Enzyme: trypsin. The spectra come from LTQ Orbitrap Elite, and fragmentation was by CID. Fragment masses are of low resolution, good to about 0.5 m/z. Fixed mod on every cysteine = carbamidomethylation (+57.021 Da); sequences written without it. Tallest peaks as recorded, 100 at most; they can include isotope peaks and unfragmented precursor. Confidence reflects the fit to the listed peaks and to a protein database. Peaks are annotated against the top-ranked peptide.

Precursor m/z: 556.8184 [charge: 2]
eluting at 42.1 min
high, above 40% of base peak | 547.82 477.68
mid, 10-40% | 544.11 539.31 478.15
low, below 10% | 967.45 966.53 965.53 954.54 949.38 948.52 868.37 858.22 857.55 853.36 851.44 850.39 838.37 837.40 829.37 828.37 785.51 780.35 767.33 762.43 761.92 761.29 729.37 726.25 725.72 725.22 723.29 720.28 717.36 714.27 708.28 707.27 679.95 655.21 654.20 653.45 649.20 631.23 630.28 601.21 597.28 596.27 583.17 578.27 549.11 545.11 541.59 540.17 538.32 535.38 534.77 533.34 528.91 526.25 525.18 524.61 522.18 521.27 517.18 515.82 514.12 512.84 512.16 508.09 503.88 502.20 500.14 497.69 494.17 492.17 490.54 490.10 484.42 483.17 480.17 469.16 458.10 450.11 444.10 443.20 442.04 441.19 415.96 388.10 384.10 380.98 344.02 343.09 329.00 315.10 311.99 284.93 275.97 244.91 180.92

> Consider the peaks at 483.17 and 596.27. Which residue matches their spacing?
The match is leucine or isoleucine (L/I): gap 113.10, residue mass 113.08.

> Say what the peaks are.
517.18 (y4), 630.28 (y5 +L), 729.37 (y6 +V), 954.54 (y8 +PQ), 477.68 (y8++), 483.17 (b5), 596.27 (b6 +L), 966.53 (b9 +EQI), 578.27 (b6-H2O), 707.27 (b7-H2O), 547.82 (p-H2O++), 597.28 (b6 iso1), 631.23 (y5 iso1), 967.45 (b9 iso1)

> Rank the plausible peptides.
1. GTPQVLEQIK (confident, 99%)

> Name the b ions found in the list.
b5, b6 and b9.

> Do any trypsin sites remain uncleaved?
No missed sites.

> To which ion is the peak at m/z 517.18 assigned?
The annotation at m/z 517.18 is y4, which stands for the last 4 residues (EQIK), charge 1+.